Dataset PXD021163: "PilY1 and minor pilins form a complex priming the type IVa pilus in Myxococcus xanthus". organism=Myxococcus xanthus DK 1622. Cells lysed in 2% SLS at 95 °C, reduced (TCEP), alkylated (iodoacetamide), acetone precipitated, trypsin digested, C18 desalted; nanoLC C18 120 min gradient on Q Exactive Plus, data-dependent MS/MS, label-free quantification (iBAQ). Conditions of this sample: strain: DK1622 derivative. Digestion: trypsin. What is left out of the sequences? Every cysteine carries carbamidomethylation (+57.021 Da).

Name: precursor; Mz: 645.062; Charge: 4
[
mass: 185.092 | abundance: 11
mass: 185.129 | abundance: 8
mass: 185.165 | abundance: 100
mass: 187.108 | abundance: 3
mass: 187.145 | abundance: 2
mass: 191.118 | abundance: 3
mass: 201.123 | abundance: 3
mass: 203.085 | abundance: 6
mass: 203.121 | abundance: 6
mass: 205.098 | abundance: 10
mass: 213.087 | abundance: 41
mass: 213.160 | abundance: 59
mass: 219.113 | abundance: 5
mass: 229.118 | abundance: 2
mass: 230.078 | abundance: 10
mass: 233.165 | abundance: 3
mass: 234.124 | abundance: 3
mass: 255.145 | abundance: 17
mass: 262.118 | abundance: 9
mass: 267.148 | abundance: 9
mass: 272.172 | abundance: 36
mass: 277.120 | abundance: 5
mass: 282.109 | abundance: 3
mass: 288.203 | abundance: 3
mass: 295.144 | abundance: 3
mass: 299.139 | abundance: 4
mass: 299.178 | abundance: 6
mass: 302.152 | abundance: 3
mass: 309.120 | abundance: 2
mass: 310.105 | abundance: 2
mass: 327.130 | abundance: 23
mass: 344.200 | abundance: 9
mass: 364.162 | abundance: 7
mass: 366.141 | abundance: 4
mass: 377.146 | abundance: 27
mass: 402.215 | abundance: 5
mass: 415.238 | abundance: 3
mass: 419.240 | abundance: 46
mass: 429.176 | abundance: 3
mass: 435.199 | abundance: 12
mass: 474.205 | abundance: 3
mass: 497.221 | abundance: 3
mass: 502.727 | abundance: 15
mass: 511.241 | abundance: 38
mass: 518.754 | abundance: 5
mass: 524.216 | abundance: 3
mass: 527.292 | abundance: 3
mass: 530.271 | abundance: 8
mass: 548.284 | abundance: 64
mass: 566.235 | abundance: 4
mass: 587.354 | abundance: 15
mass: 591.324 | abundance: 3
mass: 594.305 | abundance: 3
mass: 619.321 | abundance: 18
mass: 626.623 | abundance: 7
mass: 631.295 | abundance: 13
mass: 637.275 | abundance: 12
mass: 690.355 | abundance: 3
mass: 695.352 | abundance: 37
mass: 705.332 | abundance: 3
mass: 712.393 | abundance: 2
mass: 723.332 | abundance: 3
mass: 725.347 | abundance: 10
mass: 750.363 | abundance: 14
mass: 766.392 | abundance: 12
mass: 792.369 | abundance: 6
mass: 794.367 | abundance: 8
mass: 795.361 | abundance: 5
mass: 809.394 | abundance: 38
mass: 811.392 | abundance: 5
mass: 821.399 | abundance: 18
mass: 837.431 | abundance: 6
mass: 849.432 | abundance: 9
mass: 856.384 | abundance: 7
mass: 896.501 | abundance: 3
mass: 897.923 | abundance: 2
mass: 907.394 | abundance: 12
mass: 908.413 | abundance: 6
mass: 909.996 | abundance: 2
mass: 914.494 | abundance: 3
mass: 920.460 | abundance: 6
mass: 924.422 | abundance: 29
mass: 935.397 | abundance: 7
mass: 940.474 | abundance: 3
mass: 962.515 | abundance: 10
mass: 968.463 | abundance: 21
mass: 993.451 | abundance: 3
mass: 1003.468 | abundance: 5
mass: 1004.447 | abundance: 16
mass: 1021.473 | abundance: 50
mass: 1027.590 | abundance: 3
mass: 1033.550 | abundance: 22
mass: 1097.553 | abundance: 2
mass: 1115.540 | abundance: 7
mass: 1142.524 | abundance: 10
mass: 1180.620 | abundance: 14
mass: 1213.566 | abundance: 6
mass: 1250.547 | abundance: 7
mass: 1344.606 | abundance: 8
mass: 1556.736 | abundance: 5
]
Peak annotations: 272.172 -> y2, 419.240 -> y3, 548.284 -> y4, 695.352 -> y5, 809.394 -> y6, 924.422 -> y7, 1021.473 -> y8, 511.241 -> y8^2+, 1250.547 -> y11, 213.160 -> b2, 344.200 -> b3, 415.238 -> b4, 849.432 -> b8, 962.515 -> b9, 1033.550 -> b10, 1180.620 -> b11, 255.145 -> y2-NH3, 402.215 -> y3-NH3, 530.271 -> y4-H2O, 792.369 -> y6-NH3, 907.394 -> y7-NH3, 1003.468 -> y8-H2O, 1004.447 -> y8-NH3, 502.727 -> y8-NH3^2+, 856.384 -> y15-NH3^2+, 185.165 -> a2, 185.092 -> int(DP-CO), 185.129 -> int(AI), 191.118 -> int(AF-CO), 203.085 -> int(MA), 205.098 -> int(FG), 213.087 -> int(DP), 219.113 -> int(AF), 230.078 -> int(DN), 234.124 -> int(NF-CO), 262.118 -> int(NF), 267.148 -> int(FF-CO), 277.120 -> int(FE), 295.144 -> int(FF), 302.152 -> int(VMA), 327.130 -> int(PDN), 364.162 -> int(PEH), 377.146 -> int(DNF), 435.199 -> int(APEH), 619.321 -> int(PEHAIA)
ID: LVMAPEHAIAFFGGDPDNFEFPR, probability 99%
Calculated mass: 2576.2158 Da
Backbone bonds with an ion: 15 of 22
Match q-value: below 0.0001
Source protein: Dipeptidyl-peptidase (MXAN_3774, Q1D5W7)
Taxon: Myxococcus xanthus
Stretches of unproven order: L1-V2, P5-A8, G13-D15, P22-R23